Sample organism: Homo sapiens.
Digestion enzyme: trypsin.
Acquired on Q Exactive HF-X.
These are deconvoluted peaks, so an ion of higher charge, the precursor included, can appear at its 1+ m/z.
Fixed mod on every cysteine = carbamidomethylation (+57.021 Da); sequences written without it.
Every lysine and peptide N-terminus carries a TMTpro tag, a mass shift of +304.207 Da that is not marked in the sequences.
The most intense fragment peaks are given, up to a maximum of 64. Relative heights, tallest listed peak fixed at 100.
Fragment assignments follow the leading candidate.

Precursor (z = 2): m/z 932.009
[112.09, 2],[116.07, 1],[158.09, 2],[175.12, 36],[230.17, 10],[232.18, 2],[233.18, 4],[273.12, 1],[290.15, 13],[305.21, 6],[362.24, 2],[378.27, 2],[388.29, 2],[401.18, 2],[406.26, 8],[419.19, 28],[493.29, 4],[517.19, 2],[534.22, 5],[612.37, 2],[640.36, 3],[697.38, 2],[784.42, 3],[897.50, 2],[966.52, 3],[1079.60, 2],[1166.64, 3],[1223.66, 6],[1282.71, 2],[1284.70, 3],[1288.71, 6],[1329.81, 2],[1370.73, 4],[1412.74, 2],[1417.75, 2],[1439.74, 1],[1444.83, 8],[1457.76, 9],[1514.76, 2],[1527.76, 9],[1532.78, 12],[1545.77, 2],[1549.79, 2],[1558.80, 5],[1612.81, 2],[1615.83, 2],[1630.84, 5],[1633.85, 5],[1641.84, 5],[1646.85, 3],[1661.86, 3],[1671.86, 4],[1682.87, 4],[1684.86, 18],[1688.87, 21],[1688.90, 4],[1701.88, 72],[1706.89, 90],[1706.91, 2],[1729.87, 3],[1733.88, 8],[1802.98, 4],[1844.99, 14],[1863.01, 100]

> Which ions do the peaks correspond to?
R-NH3 immonium (112.09), y1-NH3 (158.09), y1 (175.12), y2-NH3 (273.12), y2 (290.15), whole tag (305.21), a1 (378.27), y3-H2O (401.18), b1 (406.26), y3 (419.19), b2 (493.29), y4-NH3 (517.19), y4 (534.22), a3 (612.37), b3 (640.36), b4 (697.38), b5 (784.42), b6 (897.50), y5 (966.52), y6 (1079.60), y7 (1166.64), y8 (1223.66), b7 (1329.81), y9 (1370.73), y10-H2O (1439.74), b8 (1444.83), y10 (1457.76), b10-NH3 (1671.86), b10 (1688.90), precursor (1863.01)

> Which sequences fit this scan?
- TSFGSLKDEDR - high

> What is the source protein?
NADH dehydrogenase [ubiquinone] flavoprotein 1, mitochondrial (NDUFV1, P49821), residues 30 to 40.

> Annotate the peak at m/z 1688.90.
Peak m/z 1688.90 -> b10: the first 10 residues (TSFGSLKDED), charge 1+.